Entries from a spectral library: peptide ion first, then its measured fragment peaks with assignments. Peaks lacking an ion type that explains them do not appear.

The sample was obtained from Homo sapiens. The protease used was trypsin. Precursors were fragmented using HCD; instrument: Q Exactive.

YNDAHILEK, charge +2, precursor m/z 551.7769
110.071	43	H immonium
129.102	30	y(1)-H2O
130.086	22	y(1)-NH3
136.075	100	Y immonium
147.112	26	y(1)
209.105	5	internal-AH
230.077	4	internal-ND
258.144	7	y(2)-H2O
278.112	8	b(2)
324.129	10	internal-DAH
389.238	5	y(3)
393.141	5	b(3)
438.169	6	internal-NDAH
470.248	5	y(8) 2+
543.263	11	p-NH3 2+
639.388	5	y(5)
825.444	9	y(7)
939.487	6	y(8)
Chance of being right: 99%

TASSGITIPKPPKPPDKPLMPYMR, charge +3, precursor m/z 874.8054
136.075	10	Y immonium
145.097	74	a(2)
155.080	12	b(2)-H2O
173.091	48	b(2)
175.118	25	y(1)
211.143	11	internal-IP
226.154	100	internal-PK
242.112	12	b(3)-H2O
254.149	27	internal-GIT-H2O
272.161	10	internal-GIT
323.207	79	internal-PKP
341.182	22	internal-PDK
386.164	17	b(5)-H2O
404.179	11	b(5)
438.233	27	internal-KPPD
499.249	11	b(6)-H2O
566.272	19	y(4)
600.295	16	b(7)-H2O
632.340	10	internal-PPKPPD
672.842	54	y(11) 2+
713.383	10	b(8)-H2O
833.941	96	y(14) 2+
907.449	57	y(7)
946.514	57	y(16) 2+
1003.060	10	y(17) 2+
1035.543	56	y(8)
1053.584	25	b(11)
1247.622	18	y(10)
1344.675	38	y(11)
1666.888	11	y(14)
Chance of being right: 99%